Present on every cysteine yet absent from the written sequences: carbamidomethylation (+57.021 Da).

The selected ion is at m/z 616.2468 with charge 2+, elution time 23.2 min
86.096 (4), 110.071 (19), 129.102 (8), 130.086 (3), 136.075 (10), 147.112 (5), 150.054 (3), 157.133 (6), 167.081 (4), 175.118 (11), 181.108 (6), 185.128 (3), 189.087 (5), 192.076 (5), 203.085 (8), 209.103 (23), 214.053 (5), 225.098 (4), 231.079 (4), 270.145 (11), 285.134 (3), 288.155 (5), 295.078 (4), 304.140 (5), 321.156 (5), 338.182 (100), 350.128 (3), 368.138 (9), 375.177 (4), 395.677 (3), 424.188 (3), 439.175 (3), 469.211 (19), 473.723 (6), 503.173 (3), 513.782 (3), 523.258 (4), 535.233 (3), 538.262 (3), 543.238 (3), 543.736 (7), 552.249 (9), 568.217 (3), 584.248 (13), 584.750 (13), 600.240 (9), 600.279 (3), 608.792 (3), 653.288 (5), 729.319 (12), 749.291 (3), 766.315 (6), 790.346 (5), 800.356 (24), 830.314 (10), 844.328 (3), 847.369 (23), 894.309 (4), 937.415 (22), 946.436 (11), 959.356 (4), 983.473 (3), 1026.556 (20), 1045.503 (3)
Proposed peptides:
  M(ox)M(ox)HAEFDYR	99%
Mods: oxidation on M1 and oxidation on M2
Chemical formula: C52H74N14O17S2
Monoisotopic mass: 1230.4798 Da
Explained intensity: 58%
Backbone bonds with an ion: 6 of 8
Annotation: 338.18 is y2 | 800.36 is y6 | 209.10 is int(HA) | 937.42 is y7 | 469.21 is y7 2+ | 110.07 is immonium H | 584.75 is p-CH4SO 2+ M+1 | 584.25 is p-CH4SO 2+ | 729.32 is y5 | 175.12 is y1 | 830.31 is b7-CH4SO | 136.08 is immonium Y | 368.14 is b3-CH4SO | 181.11 is int(HA-CO) | 321.16 is y2-NH3 | 894.31 is b7 | 231.08 is b2-CH4SO | 295.08 is b2 | 439.18 is b4-CH4SO | 568.22 is b5-CH4SO | 600.28 is y4 | 503.17 is b4

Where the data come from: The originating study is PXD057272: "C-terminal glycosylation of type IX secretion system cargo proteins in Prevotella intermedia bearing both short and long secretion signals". Material from Prevotella intermedia ATCC 25611 = DSM 20706 was analysed. Conditions of this sample: strain: ATCC 25611; medium: brain-heart infusion and tryptic soy broth with hemin, vitamin K and cysteine; time: 24 h growth. Protease used: trypsin. Data were collected on Orbitrap Fusion Lumos.